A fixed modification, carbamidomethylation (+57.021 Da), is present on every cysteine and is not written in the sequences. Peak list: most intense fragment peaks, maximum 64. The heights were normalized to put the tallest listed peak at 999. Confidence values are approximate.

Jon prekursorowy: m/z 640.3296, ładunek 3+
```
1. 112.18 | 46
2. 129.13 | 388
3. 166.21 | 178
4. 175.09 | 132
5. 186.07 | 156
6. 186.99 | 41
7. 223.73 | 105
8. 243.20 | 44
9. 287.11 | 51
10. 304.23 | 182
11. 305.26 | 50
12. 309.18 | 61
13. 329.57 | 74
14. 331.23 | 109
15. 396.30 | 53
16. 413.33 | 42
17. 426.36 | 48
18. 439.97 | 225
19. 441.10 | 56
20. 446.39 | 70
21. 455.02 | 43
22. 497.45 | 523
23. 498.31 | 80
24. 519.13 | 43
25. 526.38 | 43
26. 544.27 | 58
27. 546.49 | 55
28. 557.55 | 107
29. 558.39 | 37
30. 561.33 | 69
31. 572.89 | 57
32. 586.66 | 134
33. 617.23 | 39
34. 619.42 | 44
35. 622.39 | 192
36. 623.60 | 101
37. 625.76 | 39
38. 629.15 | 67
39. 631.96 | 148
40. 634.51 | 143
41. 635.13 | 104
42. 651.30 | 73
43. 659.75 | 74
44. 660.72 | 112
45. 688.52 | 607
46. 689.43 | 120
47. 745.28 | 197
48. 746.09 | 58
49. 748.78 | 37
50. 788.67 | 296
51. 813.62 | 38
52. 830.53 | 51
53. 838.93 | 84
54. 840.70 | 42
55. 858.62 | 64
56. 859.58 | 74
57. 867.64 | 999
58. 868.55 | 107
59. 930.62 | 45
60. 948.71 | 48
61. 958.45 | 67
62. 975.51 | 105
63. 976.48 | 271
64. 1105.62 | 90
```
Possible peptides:
* GKGTSIGFGASVQAPDDRR | very strong
Matched intensity: 47%; From protein: ATP-dependent Clp protease ATP-binding subunit ClpX (clpX, A9W5F6); Location: 261-279; Protein's organism: Methylorubrum extorquens; Precursor neutral mass: 1917.967 Da
Annotation: y2++ (166.21), y1+ (175.09), b2+ (186.07), y3++ (223.73), b3+ (243.20), y2+ (331.23), y3+ (446.39), y10++ (557.55), y4+ (561.33), y11++ or b13-H2O++ (586.66), b14-H2O++ (622.39), p-H2O+++ (634.51), y12++ (659.75), y13++ (688.52), y14++ (745.28), y15++ (788.67), y16++ (838.93), y17++ (867.64)

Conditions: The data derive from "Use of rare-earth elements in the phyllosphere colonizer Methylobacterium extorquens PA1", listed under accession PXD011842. Organism of origin: Methylorubrum extorquens PA1. Sample conditions: strain: PA1; material: bacterial cells. For digestion, trypsin was used. The mass spectrometer used was Orbitrap Fusion, with HCD as the fragmentation method. MS2 resolution: low (0.5 m/z tolerance).